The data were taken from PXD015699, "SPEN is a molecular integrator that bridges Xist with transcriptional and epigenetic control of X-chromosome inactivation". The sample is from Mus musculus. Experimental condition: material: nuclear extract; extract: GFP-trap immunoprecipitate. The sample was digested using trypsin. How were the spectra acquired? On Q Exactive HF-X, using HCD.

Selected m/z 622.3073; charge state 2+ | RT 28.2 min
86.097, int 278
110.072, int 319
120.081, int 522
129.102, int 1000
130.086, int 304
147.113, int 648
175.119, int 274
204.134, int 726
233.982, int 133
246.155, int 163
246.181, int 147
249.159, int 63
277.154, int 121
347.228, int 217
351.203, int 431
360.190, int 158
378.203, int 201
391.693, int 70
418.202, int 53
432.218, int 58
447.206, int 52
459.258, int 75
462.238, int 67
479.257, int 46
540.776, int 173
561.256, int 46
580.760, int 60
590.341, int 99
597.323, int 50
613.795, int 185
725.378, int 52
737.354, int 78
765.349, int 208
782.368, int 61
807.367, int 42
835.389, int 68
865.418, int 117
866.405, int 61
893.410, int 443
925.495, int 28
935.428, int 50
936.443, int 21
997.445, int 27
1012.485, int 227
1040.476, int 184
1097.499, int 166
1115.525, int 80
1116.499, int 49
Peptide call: STSREGFQFGK
Conf.: firm
Close rivals: none in contention
Mods: none; Precursor mass error: +0.6 ppm; Intensity explained: 63%; Cleavages seen: 6 of 10; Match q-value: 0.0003; Protein: E3 SUMO-protein ligase RanBP2 (Ranbp2, Q9ERU9); Position in protein: 1790-1800; Measured neutral mass: 1242.600 Da; Residues whose order the peaks leave open: S1-R4, G6-F7
Ion assignments:
86.097, int 278 = none
110.072, int 319 = none
120.081, int 522 = imm F
129.102, int 1000 = y1-H2O+
130.086, int 304 = y1-NH3+
147.113, int 648 = y1+
175.119, int 274 = none
204.134, int 726 = y2+
233.982, int 133 = none
246.155, int 163 = none
246.181, int 147 = none
249.159, int 63 = none
277.154, int 121 = none
347.228, int 217 = none
351.203, int 431 = y3+
360.190, int 158 = none
378.203, int 201 = none
391.693, int 70 = none
418.202, int 53 = none
432.218, int 58 = b4+
447.206, int 52 = b8++
459.258, int 75 = none
462.238, int 67 = y4-NH3+
479.257, int 46 = y4+
540.776, int 173 = none
561.256, int 46 = b5+
580.760, int 60 = none
590.341, int 99 = none
597.323, int 50 = none
613.795, int 185 = precursor-NH3++
725.378, int 52 = none
737.354, int 78 = a7+
765.349, int 208 = b7+
782.368, int 61 = none
807.367, int 42 = none
835.389, int 68 = none
865.418, int 117 = a8+
866.405, int 61 = none
893.410, int 443 = b8+
925.495, int 28 = none
935.428, int 50 = none
936.443, int 21 = none
997.445, int 27 = none
1012.485, int 227 = a9+
1040.476, int 184 = b9+
1097.499, int 166 = b10+
1115.525, int 80 = none
1116.499, int 49 = none